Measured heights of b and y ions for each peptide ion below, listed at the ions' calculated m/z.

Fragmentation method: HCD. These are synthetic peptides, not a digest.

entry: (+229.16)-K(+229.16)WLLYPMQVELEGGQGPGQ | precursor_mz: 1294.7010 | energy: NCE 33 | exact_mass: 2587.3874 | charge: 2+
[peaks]
1162.739	999 b5
358.172	929 y4
999.676	839 b4
301.151	819 y3
874.005	450 b10++
886.591	410 b3
587.428	330 b1
600.274	250 y7
773.507	230 b2
809.483	220 b9++
930.547	190 b11++
147.076	180 y1
486.231	170 y5
204.098	160 y2
995.068	160 b12++
543.252	140 y6
1518.891	90 b8
729.316	70 y8
842.400	70 y9
1116.119	70 b15++
1390.832	70 b7
1023.579	60 b13++
971.443	50 y10
1052.089	50 b14++
1070.511	50 y11
1144.629	50 b16++
1426.663	50 y14
1617.959	50 b9
1747.002	40 b10
1259.792	30 b6
//

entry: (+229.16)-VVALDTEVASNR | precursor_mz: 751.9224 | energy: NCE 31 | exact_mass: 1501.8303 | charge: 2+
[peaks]
329.239	999 b1
776.390	539 y7
428.307	490 b2
727.455	470 b5
499.344	310 b3
175.119	290 y1
546.299	240 y5
1174.606	240 y11
957.545	170 b7
1075.538	170 y10
612.428	150 b4
891.417	100 y8
1004.501	90 y9
447.231	80 y4
1056.614	70 b8
376.194	60 y3
289.162	50 y2
828.503	50 b6
1127.651	40 b9
675.342	30 y6
1214.683	20 b10
1328.726	20 b11
//

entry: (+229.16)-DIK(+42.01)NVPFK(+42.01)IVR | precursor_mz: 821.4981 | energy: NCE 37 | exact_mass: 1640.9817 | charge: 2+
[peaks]
345.197	999 b1
742.430	539 b4
175.119	509 y1
841.498	440 b5
801.498	350 y6
628.387	310 b3
458.281	290 b2
1014.609	90 y8
900.567	80 y7
1184.715	80 y9
274.187	60 y2
1297.799	60 y10
387.271	50 y3
421.253	40 b5++
557.377	40 y4
1085.619	30 b7
704.445	20 y5
1255.725	20 b8
//

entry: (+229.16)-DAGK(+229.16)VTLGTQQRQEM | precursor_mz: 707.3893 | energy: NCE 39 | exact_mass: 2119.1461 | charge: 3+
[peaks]
345.197	999 b1
515.818	569 b6++
600.871	490 b8++
415.760	480 b4++
465.295	360 b5++
572.361	300 b7++
651.395	260 b9++
977.447	260 y8
150.058	240 y1
473.256	230 b3
715.424	210 b10++
1191.579	200 y10
416.234	180 b2
888.485	140 y14++
563.261	120 y4
691.319	110 y5
1090.531	110 y9
779.454	100 b11++
830.514	100 b4
1290.647	100 y11
819.378	90 y6
852.967	60 y13++
920.425	60 y7
//

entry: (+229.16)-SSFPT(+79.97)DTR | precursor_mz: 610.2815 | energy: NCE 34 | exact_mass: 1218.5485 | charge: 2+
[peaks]
276.167	999 y2
551.303	160 b3
175.119	90 y1
404.234	50 b2
317.202	30 b1
391.194	20 y3
//

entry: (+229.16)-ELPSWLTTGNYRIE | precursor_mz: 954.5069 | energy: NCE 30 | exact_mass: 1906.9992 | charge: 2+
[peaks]
472.297	999 b2
359.213	739 b1
824.438	410 b12++
1436.717	370 y12
880.980	170 b13++
842.461	120 b5
1066.553	90 y9
656.382	80 b4
1549.801	80 y13
751.373	70 y6
852.421	70 y7
1056.593	70 b7
775.404	60 y13++
1252.632	50 y10
1339.664	50 y11
569.350	40 b3
718.862	40 y12++
1157.640	40 b8
261.145	30 y2
580.309	30 y4
417.246	20 y3
694.352	20 y5
//

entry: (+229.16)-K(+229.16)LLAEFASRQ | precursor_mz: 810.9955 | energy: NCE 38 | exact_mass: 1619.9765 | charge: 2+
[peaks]
587.428	999 b1
737.961	819 b9++
147.076	769 y1
507.342	759 b5++
580.876	689 b6++
608.315	689 y5
616.394	649 b7++
1013.676	450 b5
700.512	390 b2
1034.563	320 y9
921.479	300 y8
813.596	290 b3
659.910	260 b8++
808.395	240 y7
884.633	210 b4
1231.781	180 b7
1160.744	150 b6
390.210	140 y3
1318.813	130 b8
461.247	120 y4
303.178	100 y2
737.358	90 y6
//

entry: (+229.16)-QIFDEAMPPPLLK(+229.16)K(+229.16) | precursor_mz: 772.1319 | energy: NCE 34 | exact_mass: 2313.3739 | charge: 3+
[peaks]
625.934	999 y7++
933.488	330 b6
577.407	250 y6++
1064.528	250 b7
862.451	140 b5
733.408	130 b4
1056.755	120 y5
1153.807	120 y6
358.229	110 b1
528.881	100 y5++
471.313	90 b2
376.276	80 y1
1250.860	80 y7
618.381	60 b3
691.454	60 y8++
733.534	30 y2
791.494	30 y10++
846.618	30 y3
423.812	20 y3++
922.541	20 y12++
959.702	20 y4
970.060	20 b13++
979.083	20 y13++
120.081	10 immonium F
367.270	10 y2++
726.972	10 y9++
849.007	10 y11++
//

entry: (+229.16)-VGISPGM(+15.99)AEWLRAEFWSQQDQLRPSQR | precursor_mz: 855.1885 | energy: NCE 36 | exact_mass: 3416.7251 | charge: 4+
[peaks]
442.757	999 y7++
175.119	350 y1
487.262	350 y4
586.376	350 b4
777.730	350 y18+++
329.239	250 b1
938.458	250 y15++
1087.566	250 b9
499.344	200 b3
838.419	200 y13++
386.260	150 b2
740.450	150 b6
844.423	150 y20+++
945.493	150 b15++
764.884	100 y12++
871.958	100 b14++
902.940	100 y14++
1030.505	100 y26+++
1038.532	100 b16++
1267.620	100 b20++
671.845	50 y11++
884.506	50 y7
973.803	50 y24+++
1081.878	50 b26+++
//

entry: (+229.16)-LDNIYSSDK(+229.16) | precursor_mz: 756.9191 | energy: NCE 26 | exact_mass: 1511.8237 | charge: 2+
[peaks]
376.276	999 y1
458.281	669 b2
1137.562	659 b8
1055.557	460 y7
828.430	380 y5
685.408	300 b4
1170.584	180 y8
343.254	170 b1
665.367	170 y4
848.472	160 b5
572.324	90 b3
578.335	90 y3
491.303	40 y2
935.504	30 b6
941.514	30 y6
//

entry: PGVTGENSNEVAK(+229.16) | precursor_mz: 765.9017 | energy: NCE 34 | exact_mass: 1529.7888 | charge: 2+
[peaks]
447.313	999 y2
155.081	699 b2
546.381	629 y3
376.276	509 y1
876.499	509 y6
1176.606	490 y9
990.542	480 y7
254.150	440 b3
789.467	390 y5
675.424	350 y4
1277.653	340 y10
541.262	230 b6
1119.584	170 y8
355.198	150 b4
655.305	80 b7
985.422	80 b10
856.380	60 b9
1084.491	60 b11
412.219	50 b5
639.330	30 y10++
742.337	30 b8
1433.743	30 y12
//

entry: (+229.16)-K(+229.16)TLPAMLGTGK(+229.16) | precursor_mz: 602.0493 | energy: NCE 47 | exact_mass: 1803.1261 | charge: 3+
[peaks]
401.284	999 b3++
344.742	769 b2++
485.328	689 b5++
591.366	629 y4
433.297	460 y2
376.276	410 y1
587.428	310 b1
294.218	250 b1++
534.345	250 y3
704.450	220 y5
688.476	210 b2
449.810	200 b4++
801.560	190 b3
550.849	90 b6++
969.650	90 b5
1003.581	90 y8
835.491	80 y6
906.528	40 y7
898.613	20 b4
1100.690	20 b6
1217.713	10 y10
//